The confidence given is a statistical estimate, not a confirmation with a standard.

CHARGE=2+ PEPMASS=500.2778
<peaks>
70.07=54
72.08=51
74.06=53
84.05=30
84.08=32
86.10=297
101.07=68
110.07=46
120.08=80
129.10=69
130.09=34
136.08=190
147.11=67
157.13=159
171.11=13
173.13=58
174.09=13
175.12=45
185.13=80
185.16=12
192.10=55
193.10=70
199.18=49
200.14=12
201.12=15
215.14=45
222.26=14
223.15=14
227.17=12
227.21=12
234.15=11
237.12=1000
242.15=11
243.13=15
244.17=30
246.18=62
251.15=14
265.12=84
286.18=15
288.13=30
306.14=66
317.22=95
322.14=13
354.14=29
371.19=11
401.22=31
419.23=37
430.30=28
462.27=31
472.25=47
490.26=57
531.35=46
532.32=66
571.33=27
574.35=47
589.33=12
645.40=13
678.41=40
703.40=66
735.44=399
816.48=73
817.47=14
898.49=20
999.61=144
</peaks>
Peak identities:
72.08: immonium V
74.06: a1
84.08: immonium K-NH3
86.10: immonium L/I
120.08: immonium F
129.10: y1-H2O
130.09: y1-NH3
136.08: immonium Y
147.11: y1
157.13: int. IA-CO
171.11: int. AV
185.13: int. IA
215.14: int. TI
237.12: a2
246.18: y2
265.12: b2
286.18: int. TIA
288.13: int. GFT-H2O
306.14: int. GFT
317.22: y3
322.14: b3
419.23: int. GFTI
430.30: y4
531.35: y5
678.41: y6
735.44: y7
898.49: y8
Proposed sequence: TYGFTIAVK
Confidence: 0.99
Formula: C48H74N10O13; Monoisotopic mass: 998.5437 Da; Bond coverage: 8 of 8; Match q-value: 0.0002; Source protein: Uncharacterized protein (SMACR_02037, A0A8S8ZXK6); Protein positions: 269-277

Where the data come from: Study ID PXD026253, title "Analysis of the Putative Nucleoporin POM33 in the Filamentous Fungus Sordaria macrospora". Origin (species): Sordaria macrospora. The peptides result from digestion with trypsin. Acquired on Q Exactive HF. Fragment peaks have been charge-reduced to 1+ wherever their charge could be determined.